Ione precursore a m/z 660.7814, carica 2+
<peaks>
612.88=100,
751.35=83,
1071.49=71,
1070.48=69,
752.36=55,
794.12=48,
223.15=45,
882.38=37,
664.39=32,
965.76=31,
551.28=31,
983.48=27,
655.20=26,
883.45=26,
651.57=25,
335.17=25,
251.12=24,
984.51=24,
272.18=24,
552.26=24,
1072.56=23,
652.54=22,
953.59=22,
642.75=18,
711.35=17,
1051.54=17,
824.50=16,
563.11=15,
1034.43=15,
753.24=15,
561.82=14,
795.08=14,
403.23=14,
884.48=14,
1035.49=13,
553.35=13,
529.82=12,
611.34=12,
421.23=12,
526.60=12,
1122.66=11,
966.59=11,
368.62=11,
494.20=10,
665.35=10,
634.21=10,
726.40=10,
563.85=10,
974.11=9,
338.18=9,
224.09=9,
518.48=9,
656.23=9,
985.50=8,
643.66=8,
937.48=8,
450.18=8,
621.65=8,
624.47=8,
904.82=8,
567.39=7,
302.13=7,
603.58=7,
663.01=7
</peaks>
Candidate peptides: {"SYSTMSITDC[+57.0215]R": "firm, 99%"}
Modified residues: carbamidomethylation on C10
Calculated mass: 1319.5486 Da
Bond coverage: 8 of 10
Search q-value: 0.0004
From protein: Ribonuclease pancreatic (RNASE1, P61823)
Residues: 101-111
Protein's organism: Bos taurus
Cleavage: one end was not made by the enzyme
Order not fixed by the main ion series: S1-Y2, C10-R11
Fragment ions:
223.15: a2
251.12: b2
335.17: y2
338.18: b3
421.23: b4-H2O
450.18: y3
551.28: y4
664.39: y5
665.35: y5 isotope
751.35: y6
882.38: y7
883.45: y7 isotope
983.48: y8
1070.48: y9

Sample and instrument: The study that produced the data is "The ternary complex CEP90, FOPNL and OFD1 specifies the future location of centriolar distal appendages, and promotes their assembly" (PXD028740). Organism(s): Homo sapiens. Recorded for this sample: strain: HEK293 Flp-In T-REx; material: centrosome-nucleus complexes; extract: streptavidin pull-down (BioID). For digestion, trypsin was used. Peptides were fragmented with CID and the spectra were recorded on Orbitrap Fusion. Fragment masses are of low resolution, good to about 0.5 m/z.